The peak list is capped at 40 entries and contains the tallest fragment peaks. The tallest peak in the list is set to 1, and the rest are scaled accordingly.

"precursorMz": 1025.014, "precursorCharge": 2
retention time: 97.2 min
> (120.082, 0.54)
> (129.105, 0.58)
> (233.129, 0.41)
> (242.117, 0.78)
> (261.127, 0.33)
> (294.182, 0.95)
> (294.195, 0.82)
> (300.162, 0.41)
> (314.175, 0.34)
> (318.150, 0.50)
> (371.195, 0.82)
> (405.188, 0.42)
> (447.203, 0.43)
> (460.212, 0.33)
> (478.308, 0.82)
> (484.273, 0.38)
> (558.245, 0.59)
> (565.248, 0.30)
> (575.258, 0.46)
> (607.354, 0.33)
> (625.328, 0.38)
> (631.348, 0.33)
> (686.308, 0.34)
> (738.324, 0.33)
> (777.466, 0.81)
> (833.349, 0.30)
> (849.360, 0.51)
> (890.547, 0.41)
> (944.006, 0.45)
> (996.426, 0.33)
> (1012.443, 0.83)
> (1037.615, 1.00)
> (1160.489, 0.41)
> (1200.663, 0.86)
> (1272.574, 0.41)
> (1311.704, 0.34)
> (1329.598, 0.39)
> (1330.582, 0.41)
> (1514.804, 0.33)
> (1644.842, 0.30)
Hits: {"YPGSMGQQYFLGLEAIFK": "99%"}
Elemental formula: C97H141N21O26S | Backbone bonds with an ion: 11 of 17 | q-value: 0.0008 | Order taken from the database: Y1-P2, M5-Q8, A15-I16, F17-K18
What each peak is:
120.082  F immonium
129.105  y1-H2O
233.129  a2
242.117  internal PGS
261.127  b2
294.182  y2
314.175  internal LEA
318.150  b3
371.195  internal GLEA
405.188  b4
478.308  y4
607.354  y5
777.466  y7
849.360  b8
890.547  y8
1012.443  b9
1037.615  y9
1200.663  y10
1272.574  b11
1311.704  y11-NH3
1329.598  b12
1644.842  y14

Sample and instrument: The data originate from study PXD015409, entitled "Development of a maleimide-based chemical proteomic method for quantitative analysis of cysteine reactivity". Biological source: Chlamydomonas reinhardtii. Experimental condition: strain: CC-2895 6145c mt-; genotype: wild type; material: cells; medium: Tris-acetate-phosphate (TAP); time: mid-log phase; treatment: N-propargylmaleimide labelling. The proteins had been digested by trypsin. Instrument for these spectra: TripleTOF 5600.